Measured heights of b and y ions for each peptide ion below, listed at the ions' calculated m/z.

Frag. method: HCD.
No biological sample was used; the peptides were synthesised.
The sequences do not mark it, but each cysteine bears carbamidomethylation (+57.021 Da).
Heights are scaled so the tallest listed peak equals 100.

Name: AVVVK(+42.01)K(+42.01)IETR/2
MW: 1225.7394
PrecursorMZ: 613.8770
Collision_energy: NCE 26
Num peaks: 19
171.113 57 b2
175.119 8 y1
270.181 70 b3
276.167 25 y2
369.250 25 b4
405.209 32 y3
429.756 36 y6 2+
479.290 66 y7 2+
518.293 34 y4
528.824 88 y8 2+
539.355 16 b5
578.358 3 y9 2+
688.399 73 y5
709.461 14 b6
822.545 7 b7
858.504 100 y6
951.587 4 b8
957.573 98 y7
1056.641 54 y8

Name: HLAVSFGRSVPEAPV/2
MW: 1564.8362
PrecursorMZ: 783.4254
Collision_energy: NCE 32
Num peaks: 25
215.139 79 y2
251.150 100 b2
286.176 13 y3
322.187 23 b3
421.256 16 b4
478.259 1 b9 2+
508.288 2 b5
512.271 15 y5
527.793 12 b10 2+
576.320 3 b11 2+
640.841 18 b12 2+
655.356 1 b6
676.359 22 b13 2+
724.886 3 b14 2+
868.479 1 b8
911.495 7 y9
955.511 3 b9
1054.579 21 b10
1058.563 9 y10
1145.595 35 y11
1244.663 24 y12
1280.675 18 b12
1315.700 86 y13
1351.712 27 b13
1428.785 18 y14

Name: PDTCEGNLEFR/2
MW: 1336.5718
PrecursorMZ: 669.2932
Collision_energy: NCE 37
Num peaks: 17
175.119 42 y1
213.087 100 b2
314.135 30 b3
322.187 79 y2
368.193 4 y6 2+
451.230 21 y3
474.165 5 b4
512.729 1 y8 2+
564.314 19 y4
603.208 2 b5
678.357 13 y5
735.378 92 y6
774.272 3 b7
864.421 55 y7
1024.452 45 y8
1125.499 59 y9
1240.526 53 y10

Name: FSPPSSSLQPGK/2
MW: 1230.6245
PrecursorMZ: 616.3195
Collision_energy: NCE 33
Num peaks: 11
147.113 4 y1
204.134 3 y2
235.108 3 b2
301.187 31 y3
450.743 21 y9 2+
499.269 100 y10 2+
629.362 1 y6
716.394 3 y7
803.426 7 y8
900.479 21 y9
997.531 7 y10